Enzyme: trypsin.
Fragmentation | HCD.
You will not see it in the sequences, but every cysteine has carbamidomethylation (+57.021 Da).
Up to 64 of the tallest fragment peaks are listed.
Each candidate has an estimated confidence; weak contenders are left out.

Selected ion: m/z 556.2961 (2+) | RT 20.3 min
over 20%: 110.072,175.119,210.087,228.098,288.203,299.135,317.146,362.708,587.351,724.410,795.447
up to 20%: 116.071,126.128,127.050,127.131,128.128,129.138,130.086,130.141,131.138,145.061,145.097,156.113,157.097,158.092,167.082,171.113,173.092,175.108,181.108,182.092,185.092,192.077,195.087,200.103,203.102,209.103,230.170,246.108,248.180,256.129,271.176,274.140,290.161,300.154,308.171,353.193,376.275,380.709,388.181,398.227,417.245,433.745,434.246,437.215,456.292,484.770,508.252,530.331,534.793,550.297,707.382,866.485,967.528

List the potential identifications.
[Carbamyl]-TTAAHGLELR
Chance of being right: 99%

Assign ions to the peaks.
175.119 [y1]; 288.203 [y2]; 417.245 [y3]; 530.331 [y4]; 587.351 [y5]; 724.410 [y6]; 362.708 [y6++]; 795.447 [y7]; 398.227 [y7++]; 866.485 [y8]; 433.745 [y8++]; 967.528 [y9]; 145.061 [b1]; 246.108 [b2]; 317.146 [b3]; 388.181 [b4]; 158.092 [y1-NH3]; 271.176 [y2-NH3]; 707.382 [y6-NH3]; 228.098 [b2-H2O]; 299.135 [b3-H2O]; 145.097 [internal TA-CO]; 171.113 [internal GL]; 173.092 [internal TA]; 181.108 [internal AH-CO]; 195.087 [internal HG]; 209.103 [internal AH]; 300.154 [internal GLE]; 308.171 [internal HGL]; 437.215 [internal HGLE]; 110.072 [immonium H]; 434.246 [y8++ isotope]

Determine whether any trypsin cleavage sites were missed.
No.

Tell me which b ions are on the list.
b1, b2, b3 and b4.

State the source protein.
Asparagine synthetase [glutamine-hydrolyzing] (ASNS, P08243), residues 408 to 417.